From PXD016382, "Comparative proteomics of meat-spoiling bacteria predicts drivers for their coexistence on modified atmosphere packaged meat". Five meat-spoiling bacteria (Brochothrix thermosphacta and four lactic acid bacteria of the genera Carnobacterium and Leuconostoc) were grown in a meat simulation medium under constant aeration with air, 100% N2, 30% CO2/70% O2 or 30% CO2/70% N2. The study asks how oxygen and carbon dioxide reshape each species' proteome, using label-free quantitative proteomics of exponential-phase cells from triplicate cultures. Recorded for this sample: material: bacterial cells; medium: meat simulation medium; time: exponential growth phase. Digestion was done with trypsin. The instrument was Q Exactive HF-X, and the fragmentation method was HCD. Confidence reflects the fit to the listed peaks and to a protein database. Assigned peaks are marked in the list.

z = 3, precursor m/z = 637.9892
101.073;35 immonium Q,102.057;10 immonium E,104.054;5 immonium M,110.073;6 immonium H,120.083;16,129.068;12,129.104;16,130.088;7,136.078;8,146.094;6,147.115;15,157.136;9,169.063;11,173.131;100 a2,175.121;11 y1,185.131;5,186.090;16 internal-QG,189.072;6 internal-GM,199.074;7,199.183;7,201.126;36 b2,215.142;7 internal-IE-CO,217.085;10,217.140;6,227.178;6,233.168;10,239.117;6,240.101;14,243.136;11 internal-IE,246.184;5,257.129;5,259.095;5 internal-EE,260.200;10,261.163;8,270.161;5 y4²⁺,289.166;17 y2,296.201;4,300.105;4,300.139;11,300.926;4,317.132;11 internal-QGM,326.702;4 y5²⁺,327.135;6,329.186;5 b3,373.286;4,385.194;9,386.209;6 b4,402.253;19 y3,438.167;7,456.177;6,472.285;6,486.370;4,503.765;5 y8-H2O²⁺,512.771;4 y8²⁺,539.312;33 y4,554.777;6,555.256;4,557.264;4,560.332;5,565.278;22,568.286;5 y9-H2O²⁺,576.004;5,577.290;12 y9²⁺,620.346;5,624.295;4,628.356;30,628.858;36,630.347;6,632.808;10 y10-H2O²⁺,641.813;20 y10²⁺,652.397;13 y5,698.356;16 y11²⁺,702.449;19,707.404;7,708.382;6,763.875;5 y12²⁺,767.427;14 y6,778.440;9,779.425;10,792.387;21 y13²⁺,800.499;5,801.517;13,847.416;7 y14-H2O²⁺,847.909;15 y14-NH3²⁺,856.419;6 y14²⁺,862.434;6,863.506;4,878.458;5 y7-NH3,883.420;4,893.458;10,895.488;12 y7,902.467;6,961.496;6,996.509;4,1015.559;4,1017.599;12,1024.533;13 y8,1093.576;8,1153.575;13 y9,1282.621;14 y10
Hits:
* SLQGMIEEEQDIHLNR | 99%
Modifications: none
Molecular formula: C79H130N24O29S
Monoisotopic mass: 1910.9156 Da
Precursor mass error: +15.8 ppm
Explained intensity: 52%
Bonds covered: 14 of 15
Protein: DNA translocase FtsK (RAK27_15675, A0AAW9K661)
Position in protein: 258-273
Taxon: Carnobacterium maltaromaticum
Precursor neutral mass: 1910.946 Da
Order taken from the database: S1-L2
Likely interfering peptide: QQSEVSELLLK (2+), giving y1 147.115, b2 257.129, y2 260.200, y3 373.286, y4 486.370, y6 702.449, y7 801.517, y9 1017.599